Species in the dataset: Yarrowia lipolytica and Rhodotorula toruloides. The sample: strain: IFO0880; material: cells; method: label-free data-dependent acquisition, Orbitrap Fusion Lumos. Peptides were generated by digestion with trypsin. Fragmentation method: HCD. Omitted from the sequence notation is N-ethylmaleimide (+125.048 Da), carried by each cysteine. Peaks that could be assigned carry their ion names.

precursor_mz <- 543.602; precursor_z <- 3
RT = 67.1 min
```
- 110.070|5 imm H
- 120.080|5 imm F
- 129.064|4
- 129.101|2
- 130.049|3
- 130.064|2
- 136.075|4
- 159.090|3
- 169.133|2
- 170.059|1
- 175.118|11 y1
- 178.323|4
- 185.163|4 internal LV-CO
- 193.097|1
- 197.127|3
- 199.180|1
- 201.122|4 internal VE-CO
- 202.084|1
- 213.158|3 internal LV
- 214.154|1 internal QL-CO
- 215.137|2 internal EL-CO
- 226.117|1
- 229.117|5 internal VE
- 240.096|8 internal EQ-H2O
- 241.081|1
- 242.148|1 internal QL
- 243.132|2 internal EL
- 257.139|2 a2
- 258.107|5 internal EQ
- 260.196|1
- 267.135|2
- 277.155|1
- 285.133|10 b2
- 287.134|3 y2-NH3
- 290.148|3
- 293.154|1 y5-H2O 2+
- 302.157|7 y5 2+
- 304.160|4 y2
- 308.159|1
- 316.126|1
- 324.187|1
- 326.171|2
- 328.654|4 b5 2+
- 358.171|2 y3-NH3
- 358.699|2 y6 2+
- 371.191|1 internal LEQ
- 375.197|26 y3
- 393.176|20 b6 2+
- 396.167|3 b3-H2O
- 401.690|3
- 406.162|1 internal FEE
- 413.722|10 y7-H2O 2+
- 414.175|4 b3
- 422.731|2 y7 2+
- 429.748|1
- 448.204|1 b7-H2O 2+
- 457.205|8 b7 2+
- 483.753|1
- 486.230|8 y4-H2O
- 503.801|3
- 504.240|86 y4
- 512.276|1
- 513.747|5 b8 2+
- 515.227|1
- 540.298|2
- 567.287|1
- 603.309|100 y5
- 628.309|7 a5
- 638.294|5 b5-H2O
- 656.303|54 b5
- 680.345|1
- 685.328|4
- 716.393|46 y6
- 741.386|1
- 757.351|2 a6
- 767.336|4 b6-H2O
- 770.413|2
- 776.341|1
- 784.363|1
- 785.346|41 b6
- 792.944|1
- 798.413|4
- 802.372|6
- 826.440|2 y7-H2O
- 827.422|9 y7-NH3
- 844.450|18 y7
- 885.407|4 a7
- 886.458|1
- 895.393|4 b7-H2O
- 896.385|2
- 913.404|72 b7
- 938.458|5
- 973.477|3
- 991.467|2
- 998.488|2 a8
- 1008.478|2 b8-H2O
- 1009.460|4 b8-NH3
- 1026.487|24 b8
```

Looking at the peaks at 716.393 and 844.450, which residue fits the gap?
The spacing comes out at 128.057. That corresponds to glutamine (Q), residue mass 128.059.

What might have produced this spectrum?
1. HFEELEQLVEAER [99%]

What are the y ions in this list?
y1, y2, y3, y4, y5, y6 and y7.